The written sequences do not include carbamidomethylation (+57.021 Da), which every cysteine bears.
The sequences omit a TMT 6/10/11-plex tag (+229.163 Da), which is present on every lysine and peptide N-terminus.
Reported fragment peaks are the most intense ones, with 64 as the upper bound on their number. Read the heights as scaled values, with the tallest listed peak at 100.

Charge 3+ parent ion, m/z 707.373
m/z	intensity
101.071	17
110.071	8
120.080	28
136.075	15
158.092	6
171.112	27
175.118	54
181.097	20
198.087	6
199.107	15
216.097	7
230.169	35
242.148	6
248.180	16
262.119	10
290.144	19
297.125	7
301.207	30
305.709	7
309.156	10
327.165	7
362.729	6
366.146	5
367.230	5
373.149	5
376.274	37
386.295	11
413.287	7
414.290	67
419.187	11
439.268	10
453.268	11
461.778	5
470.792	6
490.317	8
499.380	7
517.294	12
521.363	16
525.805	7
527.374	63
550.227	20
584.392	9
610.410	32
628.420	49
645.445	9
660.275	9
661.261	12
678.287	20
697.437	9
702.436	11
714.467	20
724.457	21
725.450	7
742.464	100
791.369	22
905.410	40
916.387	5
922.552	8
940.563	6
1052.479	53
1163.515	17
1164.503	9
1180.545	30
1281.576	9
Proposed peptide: ALITNPTQFNLQMEDR
Posterior probability: 99%
Modified residues: only the fixed ones | Formula: C89[13C]4H151N24[15N]O29S | Calculated monoisotopic mass: 2119.0935 Da | Bonds covered: 15 of 15 | Protein match: Fibronectin type-III domain-containing protein (LOC422151, A0A8V0Z3M5) | Neutral mass: 2119.097 Da | Order not shown by the fragments: none
Fragment assignments:
ion	m/z
y1+	175.118
y2+	290.144
y3+	419.187
y4+	550.227
y5+	678.287
y6+	791.369
y7+	905.410
y8+	1052.479
y9+	1180.545
y10+	1281.576
b1+	301.207
b2+	414.290
b3+	527.374
b4+	628.420
b5+	742.464
b7+	940.563
y1-NH3+	158.092
y5-H2O+	660.275
y5-NH3+	661.261
y9-NH3+	1163.515
b4-H2O+	610.410
b5-H2O+	724.457
b7-H2O+	922.552
a2+	386.295
a3+	499.380
a5+	714.467
int(PT-CO)	171.112
int(PT-H2O)	181.097
int(TN-H2O)	198.087
int(PT)	199.107
int(TN)	216.097
int(LQ)	242.148
int(FN)	262.119
int(PTQ-H2O)	309.156
int(PTQ)	327.165
immonium Q	101.071
immonium F	120.080
whole tag	230.169

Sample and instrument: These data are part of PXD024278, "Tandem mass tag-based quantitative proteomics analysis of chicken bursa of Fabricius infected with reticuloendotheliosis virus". The sample is from Gallus gallus. The sample: strain: specific-pathogen-free chicken; material: bursa of Fabricius; fraction: 5. The proteins underwent trypsin digestion. Fragmentation: HCD; instrument: Q Exactive Plus.